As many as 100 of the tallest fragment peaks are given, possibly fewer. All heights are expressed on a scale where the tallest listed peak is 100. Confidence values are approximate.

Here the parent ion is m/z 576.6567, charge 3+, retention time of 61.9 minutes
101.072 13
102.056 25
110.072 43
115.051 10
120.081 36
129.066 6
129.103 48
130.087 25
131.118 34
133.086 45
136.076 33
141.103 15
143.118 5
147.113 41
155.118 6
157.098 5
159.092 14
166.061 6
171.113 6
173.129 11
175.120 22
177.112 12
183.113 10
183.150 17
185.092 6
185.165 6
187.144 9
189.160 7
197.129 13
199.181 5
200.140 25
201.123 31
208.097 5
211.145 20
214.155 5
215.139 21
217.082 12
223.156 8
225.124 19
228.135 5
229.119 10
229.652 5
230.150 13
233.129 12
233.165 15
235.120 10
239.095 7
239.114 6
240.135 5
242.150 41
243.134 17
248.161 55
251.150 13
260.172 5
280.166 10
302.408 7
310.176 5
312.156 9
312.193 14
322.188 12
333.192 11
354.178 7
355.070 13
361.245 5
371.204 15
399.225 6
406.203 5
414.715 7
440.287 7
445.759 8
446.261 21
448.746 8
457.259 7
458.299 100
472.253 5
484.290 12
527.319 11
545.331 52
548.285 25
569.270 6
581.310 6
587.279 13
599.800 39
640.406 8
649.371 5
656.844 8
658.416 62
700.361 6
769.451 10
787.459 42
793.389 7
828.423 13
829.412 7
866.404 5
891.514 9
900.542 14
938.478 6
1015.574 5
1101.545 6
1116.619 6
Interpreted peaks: 147.113 y_1 +K | 248.161 y_2 +T | 361.245 y_3 +L | 458.299 y_4 +P | 229.652 y_4 2+ | 545.331 y_5 +S | 658.416 y_6 +L | 787.459 y_7 +E | 900.542 y_8 +L | 1015.574 y_9 +D | 1116.619 y_10 +T | 242.150 b_2 +LQ | 484.290 b_3 +K(+114.04) | 828.423 b_6 +QTD | 414.715 b_6 2+ | 129.103 y_1-H2O | 130.087 y_1-NH3 | 230.150 y_2-H2O | 440.287 y_4-H2O | 527.319 y_5-H2O | 640.406 y_6-H2O | 769.451 y_7-H2O | 225.124 b_2-NH3 | 406.203 b_6-NH3 2+ | 214.155 a_2 | 312.193 PLT internal | 399.225 SPLT internal | 472.253 K(+114.04)QT internal | 587.279 K(+114.04)QTD internal | 101.072 imm Q | 102.056 imm E
Proposed peptide: LQK(+114.04)QTDLELSPLTK - 0.99
Mods: a diglycine remnant of ubiquitin on K3; Theoretical neutral mass: 1726.9465 Da; Mass error: +1.0 ppm; Bonds covered: 12 of 13; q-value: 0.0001; Protein: Spindle and kinetochore-associated protein 2 (SKA2, Q8WVK7); Location: 92-105; Precursor neutral mass: 1726.948 Da

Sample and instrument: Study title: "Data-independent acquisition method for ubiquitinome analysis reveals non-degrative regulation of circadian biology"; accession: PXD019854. Species: Homo sapiens. Recorded for this sample: strain: U2OS; material: cells; treatment: MG132 (proteasome inhibitor); dose: 10 µM; time: 4 h; medium: DMEM with 10% fetal bovine serum; extract: diGly (K-ε-GG) antibody enrichment; fraction: pool P1. Digestion of the proteins employed trypsin. Instrument and fragmentation method: Q Exactive, HCD.